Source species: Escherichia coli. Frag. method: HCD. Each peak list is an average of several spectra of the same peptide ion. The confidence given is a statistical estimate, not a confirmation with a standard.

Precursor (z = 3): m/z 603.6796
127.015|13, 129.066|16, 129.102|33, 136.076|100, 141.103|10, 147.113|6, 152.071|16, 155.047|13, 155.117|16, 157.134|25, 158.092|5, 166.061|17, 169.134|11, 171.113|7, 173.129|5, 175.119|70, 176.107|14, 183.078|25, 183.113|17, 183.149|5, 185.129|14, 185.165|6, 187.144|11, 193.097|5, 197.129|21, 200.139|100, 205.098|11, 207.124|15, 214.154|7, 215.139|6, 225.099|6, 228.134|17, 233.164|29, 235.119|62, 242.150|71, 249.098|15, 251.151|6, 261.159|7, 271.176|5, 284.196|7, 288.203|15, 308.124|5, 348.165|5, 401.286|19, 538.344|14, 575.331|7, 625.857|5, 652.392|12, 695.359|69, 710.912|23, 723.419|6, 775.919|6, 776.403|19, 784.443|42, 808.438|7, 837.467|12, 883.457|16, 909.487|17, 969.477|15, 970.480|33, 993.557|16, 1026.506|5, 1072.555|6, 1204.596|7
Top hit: GAIFGLTRGVNANHIIR (0.99)
Molecular formula: C80H133N27O21; Theoretical neutral mass: 1808.0169 Da; Bonds covered: 13 of 16; From protein: Glycerol kinase (glpK, P0A6F3); Protein positions: 363-379
Assigned peaks:
129.066 → b_2
158.092 → y_1-NH3
175.119 → y_1
214.154 → a_3
242.150 → b_3
271.176 → y_2-NH3
288.203 → y_2
401.286 → y_3
538.344 → y_4
575.331 → y_10²⁺
625.857 → y_11²⁺
652.392 → y_5
710.912 → y_13²⁺
723.419 → y_6
784.443 → y_14²⁺
837.467 → y_7
993.557 → y_9